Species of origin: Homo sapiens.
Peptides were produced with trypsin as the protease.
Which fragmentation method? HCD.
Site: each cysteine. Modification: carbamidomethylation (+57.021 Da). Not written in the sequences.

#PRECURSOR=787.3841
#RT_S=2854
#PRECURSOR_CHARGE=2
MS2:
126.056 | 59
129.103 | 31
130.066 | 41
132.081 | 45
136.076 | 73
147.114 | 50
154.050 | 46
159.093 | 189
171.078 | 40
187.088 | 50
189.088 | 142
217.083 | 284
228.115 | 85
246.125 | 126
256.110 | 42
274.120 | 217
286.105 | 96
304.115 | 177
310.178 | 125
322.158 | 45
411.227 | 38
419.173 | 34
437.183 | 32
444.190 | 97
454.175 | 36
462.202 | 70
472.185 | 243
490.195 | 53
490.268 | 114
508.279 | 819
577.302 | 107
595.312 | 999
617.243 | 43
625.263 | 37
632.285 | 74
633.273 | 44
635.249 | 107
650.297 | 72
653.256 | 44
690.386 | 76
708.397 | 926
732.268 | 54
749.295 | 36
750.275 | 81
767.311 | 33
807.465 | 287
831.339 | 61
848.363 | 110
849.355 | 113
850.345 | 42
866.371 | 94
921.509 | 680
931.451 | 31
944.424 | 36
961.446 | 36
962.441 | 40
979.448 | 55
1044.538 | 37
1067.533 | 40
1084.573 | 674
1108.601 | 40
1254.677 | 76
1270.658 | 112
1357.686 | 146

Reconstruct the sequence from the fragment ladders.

Precursor m/z 787.3841 at 2+ works out to 1572.754 Da neutral mass.

With water plus a proton (19.018) as the starting point, the y ladder from the C-terminus reads:
y1 147.114: +128.096 = K
y2 310.178: +163.064 = Y
y3 411.227: +101.049 = T
y4 508.279: +97.052 = P
y5 595.312: +87.033 = S
y6 708.397: +113.085 = L/I
y7 807.465: +99.068 = V
y8 921.509: +114.044 = N
y9 1084.573: +163.064 = Y
y10 1270.658: +186.085 = W
y11 1357.686: +87.028 = S
Beyond the last y ion, up to the whole peptide (MH+): 216.07 = a gap (could be D + T, or E + S, in either order)

Series: b; read from: N-terminus; start: a proton (1.007):
b2 217.083: +216.076 = a gap (could be D + T, or E + S, in either order)
b3 304.115: +87.032 = S
b4 490.195: +186.080 = W
b5 653.256: +163.061 = Y
b7 866.371: +213.115 = a gap (could be G + R, or N + V, in either order)
b8 979.448: +113.077 = L/I

Reading, N- to C-terminus: {216.076}SWYNVLSPTYK (unresolved stretches are given as masses). Mass does not tell L from I, so L stands for either.

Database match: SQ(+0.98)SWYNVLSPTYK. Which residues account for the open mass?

SQ(+0.98) accounts for the 216.076 gap (calc. 216.075).
Its calculated mass is 1572.746 Da, and the precursor gives 1572.754.

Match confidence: 99%
What each peak is: y1-H2O+ (129.103) | imm(Y) (136.076) | y1+ (147.114) | imm(W) (159.093) | a2+ (189.088) | b2+ (217.083) | int(SW-CO) (246.125) | int(SW-H2O) (256.110) | int(SW) (274.120) | b3-H2O+ (286.105) | b3+ (304.115) | y2+ (310.178) | y3+ (411.227) | int(SWY-H2O) (419.173) | int(SWY) (437.183) | a4+ (462.202) | b4-H2O+ (472.185) | b4+ (490.195) | y4-H2O+ (490.268) | y4+ (508.279) | y5-H2O+ (577.302) | y5+ (595.312) | a5+ (625.263) | b5-H2O+ (635.249) | b5+ (653.256) | y6-H2O+ (690.386) | y6+ (708.397) | b6-H2O+ (749.295) | b6-NH3+ (750.275) | y7+ (807.465) | b7-H2O+ (848.363) | b7+ (866.371) | y8+ (921.509) | b8-H2O+ (961.446) | b8-H2O+ isotope (962.441) | b8+ (979.448) | y9+ (1084.573) | y10+ (1270.658) | y11+ (1357.686)